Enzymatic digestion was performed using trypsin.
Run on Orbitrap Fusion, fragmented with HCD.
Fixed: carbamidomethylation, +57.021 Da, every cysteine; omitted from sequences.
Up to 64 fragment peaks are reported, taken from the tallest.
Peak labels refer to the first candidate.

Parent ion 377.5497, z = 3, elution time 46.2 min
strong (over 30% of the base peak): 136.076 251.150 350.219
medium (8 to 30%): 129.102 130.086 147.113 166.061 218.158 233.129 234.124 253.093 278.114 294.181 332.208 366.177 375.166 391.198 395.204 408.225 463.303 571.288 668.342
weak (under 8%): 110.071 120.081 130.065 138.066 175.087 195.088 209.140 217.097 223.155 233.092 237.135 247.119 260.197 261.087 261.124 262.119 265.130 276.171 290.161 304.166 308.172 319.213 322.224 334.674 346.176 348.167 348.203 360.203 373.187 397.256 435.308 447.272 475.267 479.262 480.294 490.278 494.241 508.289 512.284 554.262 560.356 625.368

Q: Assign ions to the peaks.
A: 147.113 y1, 294.181 y2, 408.225 y3, 571.288 y4, 668.342 y5, 334.674 y5(2+), 251.150 b2, 350.219 b3, 463.303 b4, 560.356 b5, 129.102 y1-18, 130.086 y1-17, 276.171 y2-18, 391.198 y3-17, 554.262 y4-17, 332.208 b3-18, 223.155 a2, 322.224 a3, 435.308 a4, 209.140 internal-HV-28, 233.129 internal-PY-28, 234.124 internal-NF-28, 237.135 internal-HV, 261.124 internal-PY, 262.119 internal-NF, 278.114 internal-YN, 375.166 internal-PYN, 447.272 internal-HVLP, 110.071 H immonium, 120.081 F immonium, 136.076 Y immonium

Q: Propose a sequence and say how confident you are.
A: LHVLPYNFK
Assignment confidence: 0.99